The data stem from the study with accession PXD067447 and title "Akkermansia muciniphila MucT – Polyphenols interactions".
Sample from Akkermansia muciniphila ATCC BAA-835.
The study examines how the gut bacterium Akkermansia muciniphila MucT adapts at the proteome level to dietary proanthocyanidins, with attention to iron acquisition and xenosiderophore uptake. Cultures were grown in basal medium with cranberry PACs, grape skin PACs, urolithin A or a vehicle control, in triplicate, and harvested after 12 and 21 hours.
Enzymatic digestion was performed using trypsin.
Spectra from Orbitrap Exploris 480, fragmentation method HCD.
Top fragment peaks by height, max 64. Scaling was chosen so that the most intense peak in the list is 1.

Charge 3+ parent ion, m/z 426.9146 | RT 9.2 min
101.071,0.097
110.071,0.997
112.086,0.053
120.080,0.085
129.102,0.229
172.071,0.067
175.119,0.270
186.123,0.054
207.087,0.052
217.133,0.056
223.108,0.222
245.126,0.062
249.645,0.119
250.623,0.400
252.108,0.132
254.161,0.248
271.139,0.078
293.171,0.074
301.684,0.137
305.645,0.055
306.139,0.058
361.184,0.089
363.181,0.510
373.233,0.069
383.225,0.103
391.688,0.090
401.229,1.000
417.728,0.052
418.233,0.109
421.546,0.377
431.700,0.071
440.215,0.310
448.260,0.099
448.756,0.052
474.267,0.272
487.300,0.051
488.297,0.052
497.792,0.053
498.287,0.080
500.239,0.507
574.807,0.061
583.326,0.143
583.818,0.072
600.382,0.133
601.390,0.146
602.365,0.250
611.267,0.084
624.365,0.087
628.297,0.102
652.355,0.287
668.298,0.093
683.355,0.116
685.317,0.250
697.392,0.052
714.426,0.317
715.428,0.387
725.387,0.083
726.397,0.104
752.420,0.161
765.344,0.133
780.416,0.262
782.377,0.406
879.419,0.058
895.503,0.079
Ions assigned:
m/z 175.119: y1+ +R
m/z 683.355: y5+
m/z 895.503: y7+ +IV
m/z 448.260: y7++
m/z 497.792: y8++ +V
m/z 583.326: y10++ +GN
m/z 488.297: b9++
m/z 574.807: y10-NH3++
m/z 110.071: Imm-H
m/z 112.086: Imm-R-NH3
Sequences that fit:
- IGNVIVNHKER - confident
Mods: none
Error: +1.2 ppm
Matched intensity: 17%
Bonds covered: 6 of 10
Probable co-eluting peptide: RPFPPGQHGMR/3 at m/z 427.22, with b2+ 254.161, y3+ 363.181, b3+ 401.229, y4+ 500.239, y5+ 628.297, b6+ 652.355, y6+ 685.317, b7+ 780.416, y7+ 782.377, y8+ 879.419